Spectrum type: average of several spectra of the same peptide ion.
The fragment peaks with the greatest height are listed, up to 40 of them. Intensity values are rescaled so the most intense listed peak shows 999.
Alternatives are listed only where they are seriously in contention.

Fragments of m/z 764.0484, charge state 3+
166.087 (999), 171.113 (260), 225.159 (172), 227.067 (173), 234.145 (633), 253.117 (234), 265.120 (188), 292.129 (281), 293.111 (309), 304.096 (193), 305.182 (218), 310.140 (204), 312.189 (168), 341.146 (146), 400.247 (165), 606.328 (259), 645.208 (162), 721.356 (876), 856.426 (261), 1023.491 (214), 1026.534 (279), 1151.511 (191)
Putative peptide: LGVDPLTC(+57.02)VALEDSVN(+0.98)GMIASK
Certainty: 90%
Elemental formula: C97H164N24O35S2; Monoisotopic mass: 2289.1232 Da; Intensity explained: 48%; Backbone bonds with an ion: 7 of 21; Residues the ladder does not order: L1-G2, V3-C8, V9-A10, L11-V15, G17-I19, S21-K22
Peak assignments: y2 = 234.145; y3 = 305.182; y6 = 606.328; y7 = 721.356; b2 = 171.113; b8 = 856.426; b10 = 1026.534; internal N(+0.98)GM = 304.096; internal PLT = 312.189

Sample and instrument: Source organism: Escherichia coli. Precursors were fragmented using HCD.